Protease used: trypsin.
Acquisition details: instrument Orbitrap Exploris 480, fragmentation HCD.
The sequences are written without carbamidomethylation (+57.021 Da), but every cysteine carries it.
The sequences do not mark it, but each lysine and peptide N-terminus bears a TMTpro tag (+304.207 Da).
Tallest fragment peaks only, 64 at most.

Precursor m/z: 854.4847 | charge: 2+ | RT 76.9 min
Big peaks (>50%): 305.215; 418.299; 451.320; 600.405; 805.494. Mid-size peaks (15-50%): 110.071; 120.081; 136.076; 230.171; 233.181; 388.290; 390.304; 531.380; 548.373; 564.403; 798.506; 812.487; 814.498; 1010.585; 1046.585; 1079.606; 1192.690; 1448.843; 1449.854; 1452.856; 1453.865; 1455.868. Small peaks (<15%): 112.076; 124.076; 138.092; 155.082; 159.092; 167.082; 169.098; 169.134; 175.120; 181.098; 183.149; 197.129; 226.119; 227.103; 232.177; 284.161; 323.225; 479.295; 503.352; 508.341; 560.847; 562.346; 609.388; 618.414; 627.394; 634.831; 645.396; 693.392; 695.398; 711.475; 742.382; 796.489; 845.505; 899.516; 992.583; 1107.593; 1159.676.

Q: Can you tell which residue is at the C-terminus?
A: K = lysine.

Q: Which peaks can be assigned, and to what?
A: 451.320 [y1 +K] | 564.403 [y2 +I] | 711.475 [y3 +F] | 798.506 [y4 +S] | 1010.585 [y6 +PD] | 418.299 [b1 +I] | 531.380 [b2 +L] | 992.583 [y6-H2O] | 1079.606 [y7-H3PO4] | 1192.690 [y8-H3PO4] | 600.405 [b3-H3PO4] | 812.487 [b5-H3PO4] | 899.516 [b6-H3PO4] | 1046.585 [b7-H3PO4] | 1159.676 [b8-H3PO4] | 390.304 [a1] | 805.494 [precursor-H3PO4++] | 120.081 [imm(F)] | 305.215 [cleaved tag]

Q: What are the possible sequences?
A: ILS[+79.9663]PDSFIK
Estimated confidence: 0.99

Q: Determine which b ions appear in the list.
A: b1 and b2.

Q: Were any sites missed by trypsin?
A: No site was missed.